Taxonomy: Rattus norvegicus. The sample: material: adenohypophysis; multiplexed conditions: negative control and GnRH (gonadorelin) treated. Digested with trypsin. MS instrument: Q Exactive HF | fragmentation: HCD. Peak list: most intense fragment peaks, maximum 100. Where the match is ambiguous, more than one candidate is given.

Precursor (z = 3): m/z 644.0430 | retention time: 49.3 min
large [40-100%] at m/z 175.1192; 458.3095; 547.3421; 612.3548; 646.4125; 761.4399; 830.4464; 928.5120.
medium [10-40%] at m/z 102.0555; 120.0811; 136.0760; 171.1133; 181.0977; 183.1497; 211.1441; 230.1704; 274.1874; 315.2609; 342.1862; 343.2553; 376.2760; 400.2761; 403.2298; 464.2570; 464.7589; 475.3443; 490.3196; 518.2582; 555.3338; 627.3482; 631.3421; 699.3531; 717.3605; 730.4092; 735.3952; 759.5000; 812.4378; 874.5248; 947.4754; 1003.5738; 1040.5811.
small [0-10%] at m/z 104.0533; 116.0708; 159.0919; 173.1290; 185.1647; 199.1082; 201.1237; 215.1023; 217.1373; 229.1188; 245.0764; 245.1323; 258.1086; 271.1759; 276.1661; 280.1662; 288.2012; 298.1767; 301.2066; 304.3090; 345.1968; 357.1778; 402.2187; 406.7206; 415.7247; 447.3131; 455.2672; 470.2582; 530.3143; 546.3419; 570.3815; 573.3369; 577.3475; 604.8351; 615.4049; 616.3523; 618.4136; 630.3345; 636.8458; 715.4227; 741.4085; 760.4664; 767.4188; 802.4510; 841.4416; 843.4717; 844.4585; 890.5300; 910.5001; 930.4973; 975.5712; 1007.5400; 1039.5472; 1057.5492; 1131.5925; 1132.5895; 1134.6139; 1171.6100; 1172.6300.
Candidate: [TMT6plex]-GDVESIPIMLVGNK[TMT6plex]
Estimated probability: 99%
Lower-ranked matches: -
Mods: a TMT 6/10/11-plex tag on the N-terminus and a TMT 6/10/11-plex tag on K14 | Molecular formula: C80[13C]8H150N18[15N]2O25S | Explained intensity: 33% | Precursor neutral mass: 1929.107 Da
Fragment annotation: y3 (547.34), b6 (830.45), y4 (646.41), cleaved tag (230.17), y1 (376.28), b5 (717.36), b8 (1040.58), imm. E (102.06), y2 (490.32), b6-H2O (812.44), b5-H2O (699.35), internal-PIM (342.19), y5 (759.50), y6 (890.53), imm. M (104.05), a6 (802.45), b4 (630.33), internal-SIP-H2O (280.17), y3-NH3 (530.31), b9 (1171.61), b2 (402.22), internal-IPIM (455.27), internal-SIP (298.18), y11++ (715.42)
Apparently also in the isolation window: [TMT6plex]-AVFVDLEPTVIDEVR (3+), giving y1 (175.12), y2 (274.19), b2 (400.28), y3 (403.23), y4 (518.26), y5 (631.34), y6 (730.41), b5 (761.44), b6 (874.52), y8 (928.51), b7 (1003.57), y9 (1057.55)